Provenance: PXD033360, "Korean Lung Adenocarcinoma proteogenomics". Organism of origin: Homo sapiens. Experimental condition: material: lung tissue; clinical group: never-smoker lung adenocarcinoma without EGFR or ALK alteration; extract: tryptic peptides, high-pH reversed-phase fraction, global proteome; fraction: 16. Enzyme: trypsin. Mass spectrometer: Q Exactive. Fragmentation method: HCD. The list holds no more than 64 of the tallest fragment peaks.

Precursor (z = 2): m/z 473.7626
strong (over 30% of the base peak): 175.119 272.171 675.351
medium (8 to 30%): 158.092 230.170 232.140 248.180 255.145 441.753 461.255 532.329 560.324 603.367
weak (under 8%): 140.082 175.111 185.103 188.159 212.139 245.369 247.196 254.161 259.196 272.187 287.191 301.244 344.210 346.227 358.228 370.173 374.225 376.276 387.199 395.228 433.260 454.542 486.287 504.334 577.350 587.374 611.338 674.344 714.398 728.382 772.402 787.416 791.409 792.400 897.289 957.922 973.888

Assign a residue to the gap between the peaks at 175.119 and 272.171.
Taking the difference yields 97.052, in agreement with proline (P), residue mass 97.053.

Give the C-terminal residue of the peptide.
Arginine, symbol R.

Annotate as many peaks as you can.
175.119,y1
272.171,y2
387.199,y3
287.191,b1
374.225,b2
461.255,b3
560.324,b4
675.351,b5
772.402,b6
158.092,y1-17
254.161,y2-18
255.145,y2-17
370.173,y3-17
259.196,a1
346.227,a2
433.260,a3
532.329,a4
230.170,cleaved tag

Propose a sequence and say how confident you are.
(+229.16)-GSSVDPR
Match probability: 0.99

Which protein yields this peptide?
F-box only protein 22 (FBXO22, Q8NEZ5), residues 12 to 18.